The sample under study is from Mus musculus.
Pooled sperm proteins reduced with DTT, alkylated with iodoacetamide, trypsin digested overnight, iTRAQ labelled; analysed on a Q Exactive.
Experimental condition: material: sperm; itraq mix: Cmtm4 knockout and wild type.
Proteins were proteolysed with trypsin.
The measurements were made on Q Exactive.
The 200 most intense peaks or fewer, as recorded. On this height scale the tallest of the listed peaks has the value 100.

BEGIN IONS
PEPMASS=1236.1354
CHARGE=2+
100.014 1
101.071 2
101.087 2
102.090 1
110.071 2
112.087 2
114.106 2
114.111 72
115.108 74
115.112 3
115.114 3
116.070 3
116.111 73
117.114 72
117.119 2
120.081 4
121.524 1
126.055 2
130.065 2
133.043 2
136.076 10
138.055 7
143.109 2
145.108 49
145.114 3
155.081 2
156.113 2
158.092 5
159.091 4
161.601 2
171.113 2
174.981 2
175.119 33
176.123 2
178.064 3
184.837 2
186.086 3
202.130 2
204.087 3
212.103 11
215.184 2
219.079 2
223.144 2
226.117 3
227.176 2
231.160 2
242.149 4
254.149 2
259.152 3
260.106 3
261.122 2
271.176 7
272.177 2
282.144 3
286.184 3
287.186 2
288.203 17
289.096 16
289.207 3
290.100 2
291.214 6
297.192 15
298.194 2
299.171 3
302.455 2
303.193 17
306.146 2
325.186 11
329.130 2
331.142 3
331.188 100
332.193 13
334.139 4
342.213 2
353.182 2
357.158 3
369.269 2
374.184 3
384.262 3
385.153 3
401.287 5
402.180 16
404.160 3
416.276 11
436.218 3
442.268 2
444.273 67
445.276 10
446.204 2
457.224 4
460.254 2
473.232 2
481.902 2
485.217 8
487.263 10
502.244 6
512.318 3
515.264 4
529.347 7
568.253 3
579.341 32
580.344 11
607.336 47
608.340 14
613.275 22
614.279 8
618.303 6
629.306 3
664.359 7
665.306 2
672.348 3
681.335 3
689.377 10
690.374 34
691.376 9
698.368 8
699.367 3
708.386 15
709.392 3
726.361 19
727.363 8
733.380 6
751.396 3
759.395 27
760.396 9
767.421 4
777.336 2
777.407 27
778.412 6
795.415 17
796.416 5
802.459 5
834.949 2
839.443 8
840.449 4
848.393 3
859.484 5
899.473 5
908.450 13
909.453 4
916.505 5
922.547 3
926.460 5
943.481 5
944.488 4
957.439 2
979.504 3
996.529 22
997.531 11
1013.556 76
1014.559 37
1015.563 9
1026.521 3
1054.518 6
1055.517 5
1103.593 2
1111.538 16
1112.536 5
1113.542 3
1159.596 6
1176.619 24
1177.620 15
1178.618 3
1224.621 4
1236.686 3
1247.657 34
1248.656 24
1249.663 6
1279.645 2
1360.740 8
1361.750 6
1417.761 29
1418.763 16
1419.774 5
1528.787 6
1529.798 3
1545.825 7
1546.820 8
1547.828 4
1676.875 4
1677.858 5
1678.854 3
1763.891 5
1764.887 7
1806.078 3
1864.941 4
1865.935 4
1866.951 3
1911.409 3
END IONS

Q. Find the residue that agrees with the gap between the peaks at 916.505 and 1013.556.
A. For a gap of 97.051, the match is proline (P), with residue mass 97.053.

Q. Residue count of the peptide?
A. Number of residues: 20.

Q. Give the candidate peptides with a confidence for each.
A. (itraq4)-WLYTSMQGIAYPGGIC(cam)QILR 99%

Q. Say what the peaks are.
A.
y1 175.119
y2 288.203
y3 401.287
y4 529.347
y5 689.377
y6 802.459
y7 859.484
y8 916.505
y9 1013.556
y10 1176.619
y11 1247.657
y12 1360.740
y13 1417.761
y14 1545.825
y15 1676.875
y16 1763.891
y17 1864.941
b1 331.188
b2 444.273
b3 607.336
b4 708.386
b5 795.415
b6 926.460
b7 1054.518
b8 1111.538
b9 1224.621
y1-NH3 158.092
y2-NH3 271.176
y3-NH3 384.262
y4-NH3 512.318
y5-NH3 672.348
y8-NH3 899.473
y9-NH3 996.529
y10-NH3 1159.596
y14-NH3 1528.787
b4-H2O 690.374
b5-H2O 777.407
b6-H2O 908.450
b15-H2O 1764.887
a1 303.193
a2 416.276
a3 579.341
a5 767.421
a7 1026.521
internal PG 155.081
internal GI 171.113
internal QG 186.086
internal PGG 212.103
internal SM 219.079
internal IL 227.176
internal QI 242.149
internal MQ 260.106
internal YP 261.122
internal C(cam)Q 289.096
internal QGI 299.171
internal PGGI 325.186
internal GIC(cam) 331.142
internal IC(cam)Q 402.180
internal SMQG 404.160
internal PGGIC(cam) 485.217
internal IC(cam)QI 515.264
internal PGGIC(cam)Q 613.275
imm Q 101.071
imm R-NH3 112.087
imm C(cam) 133.043
imm Y 136.076
imm W 159.091
cleaved tag 145.108
reporter 114.106
reporter 114.111
reporter 115.108
reporter 115.112
reporter 115.114
reporter 116.111
reporter 117.114
reporter 117.119
y1 isotope 176.123
y2-NH3 isotope 272.177
y2 isotope 289.207
internal C(cam)Q isotope 290.100
b1 isotope 332.193
b2 isotope 445.276
a3 isotope 580.344
b3 isotope 608.340
internal PGGIC(cam)Q isotope 614.279
b4-H2O isotope 691.376
b4 isotope 709.392
b5-H2O isotope 778.412
b5 isotope 796.416
b6-H2O isotope 909.453
y9-NH3 isotope 997.531
y9 isotope 1014.559
y9 2nd isotope 1015.563
b7 isotope 1055.517
b8 isotope 1112.536
b8 2nd isotope 1113.542
y10 isotope 1177.620
y10 2nd isotope 1178.618
y11 isotope 1248.656
y11 2nd isotope 1249.663
y12 isotope 1361.750
y13 isotope 1418.763
y13 2nd isotope 1419.774
y14-NH3 isotope 1529.798
y14 isotope 1546.820
y14 2nd isotope 1547.828
y17 isotope 1865.935
y17 2nd isotope 1866.951

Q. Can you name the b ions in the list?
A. b1, b2, b3, b4, b5, b6, b7, b8 and b9.

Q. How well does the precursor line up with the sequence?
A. The mass error is -2.4 ppm, as the calculated m/z is 1236.1384.

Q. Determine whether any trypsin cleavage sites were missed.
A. None were missed.